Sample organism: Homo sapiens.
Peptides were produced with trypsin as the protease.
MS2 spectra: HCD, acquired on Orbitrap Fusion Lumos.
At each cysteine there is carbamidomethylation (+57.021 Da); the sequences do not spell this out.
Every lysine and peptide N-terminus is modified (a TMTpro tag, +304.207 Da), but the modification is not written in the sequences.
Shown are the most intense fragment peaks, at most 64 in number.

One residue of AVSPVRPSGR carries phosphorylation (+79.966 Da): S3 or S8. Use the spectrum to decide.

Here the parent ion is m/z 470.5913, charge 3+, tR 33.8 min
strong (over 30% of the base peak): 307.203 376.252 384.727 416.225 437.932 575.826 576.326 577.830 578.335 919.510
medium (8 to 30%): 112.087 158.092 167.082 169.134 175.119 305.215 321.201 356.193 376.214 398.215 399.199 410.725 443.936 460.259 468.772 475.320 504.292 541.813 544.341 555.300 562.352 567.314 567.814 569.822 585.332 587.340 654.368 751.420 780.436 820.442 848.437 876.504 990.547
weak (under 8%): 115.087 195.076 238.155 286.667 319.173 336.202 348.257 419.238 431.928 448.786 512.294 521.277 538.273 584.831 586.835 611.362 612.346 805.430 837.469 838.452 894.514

Modification site S3, peptide AVS[Phospho]PVRPSGR. Putting the modification on S3 matches y5^2+ at 286.667, y7^2+ at 384.727 and y4 at 416.225; putting it on S8 does not.

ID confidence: 0.99
Fragment matches:
  416.225 y4
  437.932 precursor-H3PO4^3+
  384.727 y7^2+
  376.252 b1
  544.341 b3-H3PO4
  175.119 y1
  555.300 y5-NH3
  654.368 y6-NH3
  399.199 y4-NH3
  468.772 y9-H3PO4^2+
  751.420 y7-NH3
  305.215 whole tag
  475.320 b2
  376.214 y7-NH3^2+
  398.215 y4-H2O
  112.087 imm(R-NH3)
  158.092 y1-NH3
  286.667 y5^2+
  348.257 a1
  319.173 y3
  837.469 y8-H3PO4
  336.202 y6^2+
  448.786 b6-H3PO4^2+
  419.238 y8-H3PO4^2+